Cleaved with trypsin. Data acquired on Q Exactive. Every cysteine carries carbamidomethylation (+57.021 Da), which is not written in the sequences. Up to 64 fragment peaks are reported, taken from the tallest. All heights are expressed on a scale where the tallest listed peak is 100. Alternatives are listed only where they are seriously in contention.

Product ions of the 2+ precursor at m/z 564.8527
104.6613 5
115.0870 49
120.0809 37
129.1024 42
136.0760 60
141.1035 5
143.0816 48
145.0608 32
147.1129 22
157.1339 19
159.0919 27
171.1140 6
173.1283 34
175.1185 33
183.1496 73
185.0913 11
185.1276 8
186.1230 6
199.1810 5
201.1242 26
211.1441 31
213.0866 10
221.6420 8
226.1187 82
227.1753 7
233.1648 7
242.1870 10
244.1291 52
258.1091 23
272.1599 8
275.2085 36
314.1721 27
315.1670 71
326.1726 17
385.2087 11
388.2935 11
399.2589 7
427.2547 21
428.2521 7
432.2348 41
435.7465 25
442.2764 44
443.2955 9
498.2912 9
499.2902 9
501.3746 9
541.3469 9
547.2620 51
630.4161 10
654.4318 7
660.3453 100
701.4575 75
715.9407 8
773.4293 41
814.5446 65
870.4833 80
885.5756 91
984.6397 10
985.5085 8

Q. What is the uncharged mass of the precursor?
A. With 1.00728 as the proton mass, (m/z − 1.00728) × 2 = 1127.691 Da.

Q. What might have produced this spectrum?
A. [Carbamyl]-TVAIAEIIKK
Estimated confidence: 90%
Not ruled out: none

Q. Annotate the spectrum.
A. y1+ at 147.1129 | y2+ at 275.2085 | y3+ at 388.2935 | y4+ at 501.3746 | y5+ at 630.4161 | y6+ at 701.4575 | y7+ at 814.5446 | y8+ at 885.5756 | y8++ at 443.2955 | y9+ at 984.6397 | b1+ at 145.0608 | b2+ at 244.1291 | b3+ at 315.1670 | b4+ at 428.2521 | b5+ at 499.2902 | y1-H2O+ at 129.1024 | y7-NH3++ at 399.2589 | b2-H2O+ at 226.1187 | internal-IAE at 314.1721 | internal-AIAE at 385.2087 | internal-IAEI at 427.2547

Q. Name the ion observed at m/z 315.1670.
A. m/z 315.1670 represents b3+, namely the first 3 residues (TVA), charge 1+.

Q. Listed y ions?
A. y1, y2, y3, y4, y5, y6, y7, y8 and y9.

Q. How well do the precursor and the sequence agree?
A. m/z (calc) = 564.8530; error = -0.5 ppm.

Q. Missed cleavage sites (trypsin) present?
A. The number of missed sites is 1: after K9.